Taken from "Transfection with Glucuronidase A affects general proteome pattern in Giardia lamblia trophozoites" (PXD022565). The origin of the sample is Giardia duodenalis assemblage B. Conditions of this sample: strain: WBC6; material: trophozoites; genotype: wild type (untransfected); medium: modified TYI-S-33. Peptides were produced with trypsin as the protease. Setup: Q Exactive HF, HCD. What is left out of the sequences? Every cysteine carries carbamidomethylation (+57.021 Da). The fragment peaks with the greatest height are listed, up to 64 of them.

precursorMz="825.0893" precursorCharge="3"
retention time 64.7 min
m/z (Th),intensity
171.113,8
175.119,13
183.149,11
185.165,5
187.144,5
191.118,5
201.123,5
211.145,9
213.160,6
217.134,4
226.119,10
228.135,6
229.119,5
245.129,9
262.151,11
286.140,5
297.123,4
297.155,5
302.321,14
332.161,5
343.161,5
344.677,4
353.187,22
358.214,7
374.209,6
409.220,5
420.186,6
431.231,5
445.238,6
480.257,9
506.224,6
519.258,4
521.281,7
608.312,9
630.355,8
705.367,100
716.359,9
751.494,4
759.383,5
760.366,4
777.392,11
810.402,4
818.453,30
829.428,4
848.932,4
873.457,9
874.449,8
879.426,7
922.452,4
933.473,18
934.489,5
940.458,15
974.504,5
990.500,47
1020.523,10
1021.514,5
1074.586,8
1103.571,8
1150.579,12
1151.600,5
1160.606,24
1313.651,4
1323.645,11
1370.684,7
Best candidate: FGQSPFIYPLYGLGDLPQAFSR, probability 99%
Calculated mass: 2472.2478 Da
Precursor mass error: -0.7 ppm
Intensity explained: 74%
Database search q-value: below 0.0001
Source protein: Rab GDP dissociation inhibitor (QR46_0740, A0A132NYQ0)
Peak labels:
| m/z | ion |
|---|---|
| 705.367 | y6 |
| 990.500 | y9 |
| 818.453 | y7 |
| 1160.606 | y11 |
| 353.187 | y6^2 |
| 933.473 | y8 |
| 940.458 | b8 |
| 175.119 | y1 |
| 1150.579 | b10 |
| 777.392 | b7 |
| 262.151 | y2 |
| 183.149 | int(PL-CO) |
| 226.119 | int(PQ) |
| 608.312 | y5 |
| 211.145 | int(PL) |
| 480.257 | y4 |
| 245.129 | y2-NH3 |
| 171.113 | int(GL) |
| 1103.571 | y10 |
| 358.214 | int(PFI) |
| 1370.684 | b12 |
| 228.135 | int(GLG) |
| 374.209 | int(IYP) |
| 420.186 | b4 |
| 297.155 | int(PQA) |
| 409.220 | y3 |
| 332.161 | int(SPF) |
| 286.140 | int(LGD) |
| 343.161 | int(GLGD) |
| 229.119 | int(DL) |
| 431.231 | int(PLYG) |
| 201.123 | int(DL-CO) |
| 759.383 | b7-H2O |
| 1313.651 | b11 |
| 922.452 | b8-H2O |
| 848.932 | y15^2 |
| 344.677 | y6-NH3^2 |
| 760.366 | b7-NH3 |